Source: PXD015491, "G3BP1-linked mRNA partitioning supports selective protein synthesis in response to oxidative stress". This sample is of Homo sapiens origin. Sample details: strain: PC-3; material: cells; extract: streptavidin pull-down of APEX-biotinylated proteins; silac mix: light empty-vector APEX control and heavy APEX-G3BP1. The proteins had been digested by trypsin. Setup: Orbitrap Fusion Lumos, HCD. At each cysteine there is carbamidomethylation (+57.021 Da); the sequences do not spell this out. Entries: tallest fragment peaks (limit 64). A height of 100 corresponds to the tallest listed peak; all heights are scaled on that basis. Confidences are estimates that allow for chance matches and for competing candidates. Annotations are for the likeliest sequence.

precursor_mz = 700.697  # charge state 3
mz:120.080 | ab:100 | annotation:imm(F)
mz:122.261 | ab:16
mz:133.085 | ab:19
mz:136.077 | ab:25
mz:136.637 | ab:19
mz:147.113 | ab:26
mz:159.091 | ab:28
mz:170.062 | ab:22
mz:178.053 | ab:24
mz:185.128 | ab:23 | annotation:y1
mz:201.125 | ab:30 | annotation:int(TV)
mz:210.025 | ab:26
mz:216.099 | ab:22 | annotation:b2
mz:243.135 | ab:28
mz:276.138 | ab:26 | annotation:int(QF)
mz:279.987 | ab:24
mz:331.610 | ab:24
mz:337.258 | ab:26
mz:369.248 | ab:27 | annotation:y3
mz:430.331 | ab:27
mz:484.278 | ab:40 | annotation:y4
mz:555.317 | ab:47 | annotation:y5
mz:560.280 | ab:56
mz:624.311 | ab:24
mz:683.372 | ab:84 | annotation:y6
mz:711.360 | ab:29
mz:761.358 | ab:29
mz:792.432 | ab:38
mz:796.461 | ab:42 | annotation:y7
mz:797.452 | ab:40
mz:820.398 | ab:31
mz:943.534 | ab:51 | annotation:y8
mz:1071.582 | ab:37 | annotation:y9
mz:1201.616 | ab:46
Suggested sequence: NTVLCNVVEQFLQADLAR(+10) (0.99)
Modified residues: a heavy SILAC label on R18
Molecular formula: C84[13C]6H148N22[15N]4O29S
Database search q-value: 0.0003
Organism: Homo sapiens
Residues whose order the peaks leave open: N1-T2, V3-E9, L16-A17